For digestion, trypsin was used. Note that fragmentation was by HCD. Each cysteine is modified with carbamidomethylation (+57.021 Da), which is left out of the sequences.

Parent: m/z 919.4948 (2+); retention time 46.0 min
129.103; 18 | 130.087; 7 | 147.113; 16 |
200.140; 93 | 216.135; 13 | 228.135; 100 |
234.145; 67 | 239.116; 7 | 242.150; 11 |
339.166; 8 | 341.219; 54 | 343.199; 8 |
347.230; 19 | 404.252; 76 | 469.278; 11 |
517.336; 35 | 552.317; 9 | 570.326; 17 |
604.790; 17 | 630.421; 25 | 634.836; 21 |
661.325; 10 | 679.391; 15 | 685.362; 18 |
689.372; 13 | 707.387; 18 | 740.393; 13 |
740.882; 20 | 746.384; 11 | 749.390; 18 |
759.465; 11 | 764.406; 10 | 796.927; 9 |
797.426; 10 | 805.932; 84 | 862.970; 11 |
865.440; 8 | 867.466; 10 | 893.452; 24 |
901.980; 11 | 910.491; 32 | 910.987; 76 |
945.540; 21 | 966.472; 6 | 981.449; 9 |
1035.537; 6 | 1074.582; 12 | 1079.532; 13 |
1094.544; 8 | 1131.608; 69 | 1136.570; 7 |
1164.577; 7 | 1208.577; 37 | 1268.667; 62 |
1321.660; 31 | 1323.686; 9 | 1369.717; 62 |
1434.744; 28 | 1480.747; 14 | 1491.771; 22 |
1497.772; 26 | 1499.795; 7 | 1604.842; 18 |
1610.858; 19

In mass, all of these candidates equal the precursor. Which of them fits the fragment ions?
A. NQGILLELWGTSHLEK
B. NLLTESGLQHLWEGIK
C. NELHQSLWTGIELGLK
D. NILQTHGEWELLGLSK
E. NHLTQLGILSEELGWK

D; NILQTHGEWELLGLSK. A count of matched b and y ions gives 1 for A, 7 for B, 1 for C, 33 for D and 5 for E.

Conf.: near certain, 99%
Assigned peaks:
- 129.10: y1-H2O
- 130.09: y1-NH3
- 147.11: y1
- 200.14: a2
- 216.14: y2-H2O
- 228.14: b2
- 234.15: y2
- 239.12: TH internal
- 242.15: LQ internal
- 341.22: b3
- 343.20: LQT internal
- 347.23: y3
- 404.25: y4
- 469.28: b4
- 517.34: y5
- 552.32: b5-H2O
- 570.33: b5
- 604.79: b10++
- 630.42: y6
- 634.84: y11++
- 679.39: a6
- 685.36: y12++
- 689.37: b6-H2O
- 707.39: b6
- 740.88: y13-NH3++
- 746.38: b13++
- 749.39: y13++
- 759.47: y7
- 764.41: b7
- 796.93: y14-H2O++
- 797.43: y14-NH3++
- 805.93: y14++
- 893.45: b8
- 910.49: p-H2O++
- 910.99: p-NH3++
- 945.54: y8
- 1074.58: y9
- 1079.53: b9
- 1131.61: y10
- 1208.58: b10
- 1268.67: y11
- 1321.66: b11
- 1369.72: y12
- 1434.74: b12
- 1480.75: y13-NH3
- 1491.77: b13
- 1497.77: y13
- 1604.84: b14
- 1610.86: y14